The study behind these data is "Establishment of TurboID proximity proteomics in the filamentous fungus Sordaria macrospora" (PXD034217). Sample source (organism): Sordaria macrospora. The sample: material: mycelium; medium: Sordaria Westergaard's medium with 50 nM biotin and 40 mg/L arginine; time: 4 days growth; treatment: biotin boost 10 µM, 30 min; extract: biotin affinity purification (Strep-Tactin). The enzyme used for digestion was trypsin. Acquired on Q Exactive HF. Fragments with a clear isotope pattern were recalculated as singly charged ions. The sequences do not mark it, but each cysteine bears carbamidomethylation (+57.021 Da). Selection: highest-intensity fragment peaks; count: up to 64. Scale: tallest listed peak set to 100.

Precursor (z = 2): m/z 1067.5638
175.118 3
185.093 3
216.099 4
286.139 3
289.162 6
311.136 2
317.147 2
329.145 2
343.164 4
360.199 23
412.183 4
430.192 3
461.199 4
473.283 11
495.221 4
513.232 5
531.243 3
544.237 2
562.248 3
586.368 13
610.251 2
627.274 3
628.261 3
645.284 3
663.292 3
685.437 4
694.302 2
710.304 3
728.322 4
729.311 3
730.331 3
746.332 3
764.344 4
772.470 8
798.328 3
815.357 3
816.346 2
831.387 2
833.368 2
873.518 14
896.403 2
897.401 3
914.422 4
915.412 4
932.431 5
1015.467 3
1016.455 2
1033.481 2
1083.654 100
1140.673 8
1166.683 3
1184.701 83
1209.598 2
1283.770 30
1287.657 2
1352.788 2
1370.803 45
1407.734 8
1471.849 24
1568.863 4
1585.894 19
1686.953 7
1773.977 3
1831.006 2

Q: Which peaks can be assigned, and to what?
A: y1 +R 175.118 | y2 +N 289.162 | y3 +A 360.199 | y4 +I 473.283 | y5 +L 586.368 | y6 +V 685.437 | y7 +S 772.470 | y8 +T 873.518 | y10 +PI 1083.654 | y11 +T 1184.701 | y12 +V 1283.770 | y13 +S 1370.803 | y14 +T 1471.849 | y15 +N 1585.894 | y16 +T 1686.953 | y17 +S 1773.977 | y18 +G 1831.006 | b7 663.292 | b8 +T 764.344 | y11-H2O 1166.683 | y13-H2O 1352.788 | y15-NH3 1568.863 | b2-H2O 185.093 | b3-H2O 286.139 | b4-H2O 343.164 | b5-H2O 430.192 | b6-H2O 531.243 | b7-H2O 645.284 | b8-H2O 746.332 | b9-H2O 833.368 | b10-H2O 932.431 | b11-H2O 1033.481 | TN internal 216.099 | TNT internal 317.147

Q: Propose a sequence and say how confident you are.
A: {"TTTGSTNTSVTPITSVLIANR": 0.99}

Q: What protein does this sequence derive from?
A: Uncharacterized protein (SMACR_01282, A0A8S8ZXI4), residues 41 to 61.